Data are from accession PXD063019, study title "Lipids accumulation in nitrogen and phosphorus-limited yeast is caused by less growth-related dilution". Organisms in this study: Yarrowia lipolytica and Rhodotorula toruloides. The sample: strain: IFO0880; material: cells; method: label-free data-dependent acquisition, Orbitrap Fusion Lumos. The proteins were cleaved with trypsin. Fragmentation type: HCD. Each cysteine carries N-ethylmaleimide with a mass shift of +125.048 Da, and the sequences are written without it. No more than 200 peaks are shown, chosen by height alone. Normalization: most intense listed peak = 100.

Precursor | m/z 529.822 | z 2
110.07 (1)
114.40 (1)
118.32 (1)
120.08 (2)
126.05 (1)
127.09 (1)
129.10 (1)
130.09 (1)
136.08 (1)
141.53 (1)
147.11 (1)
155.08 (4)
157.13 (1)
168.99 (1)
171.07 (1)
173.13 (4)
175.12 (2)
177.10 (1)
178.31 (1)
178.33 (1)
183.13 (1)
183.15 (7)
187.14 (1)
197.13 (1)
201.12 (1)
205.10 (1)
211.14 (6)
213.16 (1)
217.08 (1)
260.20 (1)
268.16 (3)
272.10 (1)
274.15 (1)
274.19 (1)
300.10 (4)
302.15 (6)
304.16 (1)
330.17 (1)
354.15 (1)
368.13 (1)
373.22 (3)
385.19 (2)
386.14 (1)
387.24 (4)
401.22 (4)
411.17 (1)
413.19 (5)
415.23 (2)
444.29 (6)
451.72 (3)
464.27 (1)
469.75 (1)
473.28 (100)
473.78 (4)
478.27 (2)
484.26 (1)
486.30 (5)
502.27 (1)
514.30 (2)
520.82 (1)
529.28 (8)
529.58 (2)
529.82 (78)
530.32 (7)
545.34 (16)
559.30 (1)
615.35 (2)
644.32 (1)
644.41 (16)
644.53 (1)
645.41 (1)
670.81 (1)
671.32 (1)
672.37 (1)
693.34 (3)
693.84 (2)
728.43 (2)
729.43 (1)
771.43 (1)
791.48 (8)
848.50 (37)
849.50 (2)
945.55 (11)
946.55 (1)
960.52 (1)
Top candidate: LPGFVTGLVR (0.99)
Elemental formula: C50H83N13O12; Intensity explained: 82%; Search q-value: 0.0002; Measured neutral mass: 1057.629 Da
Matched peaks: imm F (120.08) | int PG-CO (127.09) | int PG (155.08) | int VT-CO (173.13) | y1 (175.12) | int GF-CO (177.10) | a2 (183.15) | int VT (201.12) | int GF (205.10) | b2 (211.14) | int LV (213.16) | b3 (268.16) | y2 (274.19) | int PGF (302.15) | int GFV (304.16) | y7-H2O^2+ (387.24) | int PGFV (401.22) | b4 (415.23) | y4 (444.29) | y9-H2O^2+ (464.27) | y9^2+ (473.28) | y9^2+ M+1 (473.78) | int PGFVT (502.27) | b5 (514.30) | p^2+ (529.82) | y5 (545.34) | b6 (615.35) | y6 (644.41) | y6 M+1 (645.41) | b7 (672.37) | y7 (791.48) | y8 (848.50) | y8 M+1 (849.50) | y9 (945.55)